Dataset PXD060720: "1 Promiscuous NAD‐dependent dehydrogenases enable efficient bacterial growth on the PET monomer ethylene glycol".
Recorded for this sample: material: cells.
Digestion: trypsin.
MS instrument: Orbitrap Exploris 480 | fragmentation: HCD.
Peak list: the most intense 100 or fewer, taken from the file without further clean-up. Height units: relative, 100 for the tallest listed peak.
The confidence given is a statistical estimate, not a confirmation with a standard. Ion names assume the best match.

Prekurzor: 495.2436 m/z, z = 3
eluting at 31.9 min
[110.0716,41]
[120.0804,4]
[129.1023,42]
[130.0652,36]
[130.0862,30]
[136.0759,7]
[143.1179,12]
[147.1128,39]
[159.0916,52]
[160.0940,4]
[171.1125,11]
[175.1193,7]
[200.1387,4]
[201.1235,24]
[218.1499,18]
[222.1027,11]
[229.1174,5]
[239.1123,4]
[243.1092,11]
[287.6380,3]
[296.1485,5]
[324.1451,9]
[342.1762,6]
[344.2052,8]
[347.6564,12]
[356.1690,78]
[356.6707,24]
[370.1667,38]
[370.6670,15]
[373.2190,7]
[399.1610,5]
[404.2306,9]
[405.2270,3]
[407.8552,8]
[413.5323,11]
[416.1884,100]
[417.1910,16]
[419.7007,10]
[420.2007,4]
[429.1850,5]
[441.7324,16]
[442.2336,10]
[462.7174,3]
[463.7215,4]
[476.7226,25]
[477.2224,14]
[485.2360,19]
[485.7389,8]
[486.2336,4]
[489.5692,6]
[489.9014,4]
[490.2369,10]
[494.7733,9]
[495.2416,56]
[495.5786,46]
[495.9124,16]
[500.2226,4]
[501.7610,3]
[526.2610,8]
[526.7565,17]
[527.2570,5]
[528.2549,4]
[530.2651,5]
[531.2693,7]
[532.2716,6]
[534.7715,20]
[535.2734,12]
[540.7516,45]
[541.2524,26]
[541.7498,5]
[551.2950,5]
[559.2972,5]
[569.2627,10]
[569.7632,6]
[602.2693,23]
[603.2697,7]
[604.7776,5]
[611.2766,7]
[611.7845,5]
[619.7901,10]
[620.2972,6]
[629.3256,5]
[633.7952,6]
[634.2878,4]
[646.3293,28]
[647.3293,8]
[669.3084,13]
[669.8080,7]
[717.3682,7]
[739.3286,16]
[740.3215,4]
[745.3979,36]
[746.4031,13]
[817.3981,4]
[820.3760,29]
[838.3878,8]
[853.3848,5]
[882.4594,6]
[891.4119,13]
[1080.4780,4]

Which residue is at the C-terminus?
Lysine [K].

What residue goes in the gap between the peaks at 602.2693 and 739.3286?
It works out to 137.0593, which fits histidine (H) (residue mass 137.0589).

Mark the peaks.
[(147.1128, "y1 +K"), (218.1499, "y2 +A"), (404.2306, "y3 +W"), (646.3293, "y5 +NQ"), (745.3979, "y6 +V"), (882.4594, "y7 +H"), (441.7324, "y7²⁺"), (534.7715, "y8²⁺ +W"), (416.1884, "b4"), (602.2693, "b5 +W"), (739.3286, "b6 +H"), (370.1667, "b6²⁺"), (838.3878, "b7 +V"), (419.7007, "b7²⁺"), (476.7226, "b8²⁺ +N"), (540.7516, "b9²⁺ +Q"), (633.7952, "b10²⁺ +W"), (669.3084, "b11²⁺ +A"), (129.1023, "y1-H2O"), (130.0862, "y1-NH3"), (200.1387, "y2-H2O"), (201.1235, "y2-NH3"), (526.2610, "y8-NH3²⁺"), (399.1610, "b4-NH3"), (820.3760, "b7-H2O"), (489.5692, "parent-NH3³⁺"), (495.2416, "parent³⁺"), (243.1092, "int NQ"), (296.1485, "int WH-CO"), (324.1451, "int WH"), (342.1762, "int VNQ"), (429.1850, "int NQW"), (500.2226, "int NQWA"), (528.2549, "int VNQW"), (110.0716, "immonium H"), (159.0916, "immonium W"), (160.0940, "immonium W+i"), (370.6670, "b6²⁺+i"), (417.1910, "b4+i"), (420.2007, "b7²⁺+i"), (442.2336, "y7²⁺+i"), (477.2224, "b8²⁺+i"), (489.9014, "parent-NH3³⁺+i"), (495.5786, "parent³⁺+i"), (495.9124, "parent³⁺+2i"), (535.2734, "y8²⁺+i"), (541.2524, "b9²⁺+i"), (541.7498, "b9²⁺+2i"), (603.2697, "b5+i"), (647.3293, "y5+i"), (669.8080, "b11²⁺+i"), (746.4031, "y6+i")]

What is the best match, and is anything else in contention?
RGSDWHVNQWAK [confident]

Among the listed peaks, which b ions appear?
b4, b5, b6, b7, b8, b9, b10 and b11.

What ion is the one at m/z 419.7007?
m/z 419.7007 represents b7²⁺, namely the first 7 residues (RGSDWHV), charge 2+.

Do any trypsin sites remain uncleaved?
1 left uncut: after R1.